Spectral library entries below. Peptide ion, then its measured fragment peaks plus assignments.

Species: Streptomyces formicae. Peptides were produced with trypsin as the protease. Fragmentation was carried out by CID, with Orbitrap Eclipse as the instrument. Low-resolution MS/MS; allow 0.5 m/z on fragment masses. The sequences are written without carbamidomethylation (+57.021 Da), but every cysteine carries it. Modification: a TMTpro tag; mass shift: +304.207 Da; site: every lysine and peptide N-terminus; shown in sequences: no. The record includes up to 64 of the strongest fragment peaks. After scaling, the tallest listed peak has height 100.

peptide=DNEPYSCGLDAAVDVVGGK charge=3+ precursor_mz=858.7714
1005.95: 100 <b16++>;
565.36: 84 <y3>;
956.38: 75;
799.85: 56 <b12++>;
508.36: 50 <y2>;
1005.44: 46;
1006.46: 44;
823.48: 44;
664.46: 41 <y4>;
1034.48: 37 <b17++>;
955.86: 36 <b15++>;
799.31: 35;
956.89: 30;
906.97: 23;
566.37: 22 <y3 isotope>;
1033.99: 19;
1034.93: 17;
451.33: 14 <y1>;
800.41: 13;
665.44: 13 <y4 isotope>;
509.36: 12 <y2 isotope>;
764.35: 12;
1062.94: 12 <b18++>;
663.37: 12 <b3>;
824.14: 12;
906.31: 10 <b14++ or b5-NH3>;
878.59: 10 <y6>;
1025.42: 10;
841.00: 10;
996.89: 9;
763.59: 9 <y5>;
1063.48: 7;
923.48: 6 <b5>;
547.31: 6 <y3-H2O>;
880.40: 6;
829.39: 6;
763.96: 6 <b11++>;
879.57: 6 <y6 isotope>;
841.49: 5;
840.35: 5;
1340.57: 5 <b9>;
793.90: 5;
1455.61: 5 <b10>;
692.32: 5;
790.78: 5;
723.94: 5;
764.77: 4;
942.32: 4;
824.49: 4;
833.24: 4;
822.41: 4;
1209.54: 4 <b8-H2O>;
947.37: 4;
924.42: 4 <b5 isotope>;
997.41: 4;
1456.60: 4 <b10 isotope>;
772.84: 4;
1597.67: 3 <b12>;
818.51: 3;
819.85: 3;
1556.68: 3;
964.38: 3;
849.86: 3;
1557.72: 3
How sure: confident, 99%

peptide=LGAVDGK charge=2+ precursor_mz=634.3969
508.34: 100 <y2>;
760.48: 98 <b5>;
1112.59: 76;
850.49: 60 <y6>;
1111.65: 47;
1110.68: 46;
1113.65: 45;
1107.64: 40;
418.31: 37 <b1>;
623.33: 29 <y3>;
625.42: 26 <precursor-H2O++>;
546.31: 23 <b3>;
645.41: 20 <b4>;
1038.61: 19;
573.80: 18;
1109.57: 18;
722.47: 18 <y4>;
599.60: 15;
725.90: 13;
451.28: 11 <y1>;
793.50: 11 <y5>;
805.90: 11;
1106.63: 10;
612.88: 10;
963.57: 9;
305.20: 8;
475.25: 8 <b2>;
625.91: 7;
873.51: 7;
390.30: 7 <a1>;
1108.45: 7;
805.31: 7;
574.33: 6;
761.62: 6;
613.51: 6;
608.18: 6;
1108.77: 6;
230.11: 6;
872.44: 5;
606.20: 5;
608.60: 5;
726.48: 5;
509.33: 5 <y2 isotope>;
617.36: 5;
1112.99: 5;
616.27: 5;
606.52: 5;
870.98: 5;
620.36: 5;
595.89: 5;
1035.59: 5;
620.84: 4;
817.42: 4 <b6>;
871.99: 4;
761.22: 4;
872.95: 4;
874.03: 4;
1093.57: 4;
690.27: 4;
581.74: 4;
851.43: 4 <y6 isotope>;
1114.76: 4;
507.93: 4;
619.00: 4
How sure: confident, 99%

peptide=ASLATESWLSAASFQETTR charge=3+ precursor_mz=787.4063
702.41: 100 <b11-H2O++>;
746.89: 82 <b12++>;
632.37: 76 <b9++>;
868.38: 65 <y7>;
939.46: 49 <y8>;
566.78: 45;
1097.51: 36 <y10>;
775.71: 33;
747.41: 30;
634.35: 26 <y5>;
781.38: 25 <y6>;
506.28: 24 <y4>;
575.92: 24 <b8++>;
543.32: 24;
666.85: 24 <b10-H2O++>;
854.94: 23 <b14-H2O++>;
675.84: 23 <b10++>;
632.86: 22;
702.99: 21;
869.38: 19 <y7 isotope>;
775.34: 18;
992.48: 17 <b16++ or y9-H2O>;
1010.51: 16 <y9>;
1042.96: 13 <b17++>;
769.35: 13;
946.45: 12 <b7-H2O>;
711.48: 11 <b11++>;
877.47: 11 <b6>;
676.40: 11;
1043.46: 11;
567.36: 10;
377.21: 10 <y3>;
1084.46: 9;
964.49: 9 <b7>;
1263.60: 9 <b9>;
1098.45: 9 <y10 isotope>;
992.92: 9;
737.89: 8 <b12-H2O++>;
855.37: 8;
1085.05: 8;
940.63: 8;
1210.61: 7 <y11>;
635.33: 7 <y5 isotope>;
1150.56: 7 <b8>;
921.40: 7 <y8-H2O>;
1079.46: 7;
850.40: 6 <y7-H2O>;
561.65: 6;
276.12: 6 <y2>;
940.30: 6 <y8 isotope>;
855.70: 6;
647.30: 6 <b4>;
1102.97: 6;
1101.03: 6;
746.30: 6;
667.39: 6;
1103.54: 5;
1093.51: 5 <b18++>;
701.73: 5;
828.28: 5;
738.77: 5;
763.35: 5 <y6-H2O>;
1094.18: 4;
738.40: 4
How sure: confident, 99%

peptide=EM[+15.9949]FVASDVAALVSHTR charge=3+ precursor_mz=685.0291
664.08: 100;
650.41: 39;
600.34: 17 <b8++>;
599.35: 15 <y5>;
635.73: 15 <b9++>;
500.20: 14 <y4>;
451.30: 14;
636.82: 14;
659.19: 14;
414.24: 13 <b4++>;
676.44: 13;
728.13: 12 <b11++ or y14-H2O++>;
783.46: 12 <y7>;
667.30: 12;
854.49: 12 <y8>;
668.28: 12;
855.49: 11;
449.75: 11 <b5++>;
564.31: 11 <b2-NH3>;
482.95: 10;
827.45: 10 <b4>;
712.42: 10 <y6>;
548.42: 9;
636.26: 9;
450.26: 9;
551.37: 8;
784.43: 7 <y7 isotope>;
600.90: 7;
657.81: 7;
828.47: 7;
671.92: 7;
671.33: 7 <b10++>;
550.54: 7;
844.46: 7;
763.45: 7;
581.21: 6 <b2>;
665.08: 6;
713.34: 6;
729.31: 6;
529.25: 5;
764.05: 5;
413.27: 5 <y3>;
1101.49: 5;
1100.52: 5 <b7>;
601.48: 5;
414.75: 5;
898.43: 5 <b5>;
654.53: 5;
400.18: 4;
660.70: 4;
656.43: 4;
538.29: 4;
614.37: 4;
422.70: 4;
959.47: 4;
949.84: 4;
501.20: 4 <y4 isotope>;
845.40: 3;
1210.69: 3;
491.74: 3;
541.76: 3;
941.00: 3;
798.94: 3;
953.53: 3 <y9>
How sure: confident, 99%

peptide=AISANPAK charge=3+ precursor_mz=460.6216
310.19: 100 <y3++>;
380.24: 99;
622.38: 77;
651.42: 62;
548.43: 50 <a3>;
451.36: 49 <y1>;
761.41: 44 <b5>;
310.72: 44;
452.28: 33;
445.80: 31;
454.99: 31 <precursor-H2O+++>;
417.28: 27;
271.11: 27;
243.12: 24;
367.37: 23 <y4++>;
762.45: 23 <b5 isotope>;
538.36: 22;
380.82: 21;
619.41: 21 <y3>;
433.25: 21 <y1-H2O>;
647.37: 19 <b4>;
451.85: 19;
212.00: 17;
449.04: 17;
311.66: 17;
274.50: 16;
522.29: 16 <y2>;
381.23: 16;
384.33: 15;
429.69: 15 <b6++>;
577.31: 14;
443.11: 14;
430.20: 13;
323.17: 13;
623.24: 13;
369.03: 12;
446.24: 12 <y6++>;
511.81: 12;
301.18: 11;
531.34: 11;
384.03: 10;
439.81: 10;
613.02: 9;
536.45: 9;
402.73: 9 <y5++>;
549.36: 9;
534.09: 9;
426.10: 8;
650.41: 8;
324.19: 8;
535.72: 8;
388.25: 8;
443.63: 8;
315.13: 8;
537.37: 8;
764.48: 8;
381.73: 7;
471.16: 7 <b2-H2O>;
833.42: 7;
571.41: 7;
621.32: 7;
376.21: 7 <b1>;
765.39: 7;
566.36: 7
How sure: confident, 99%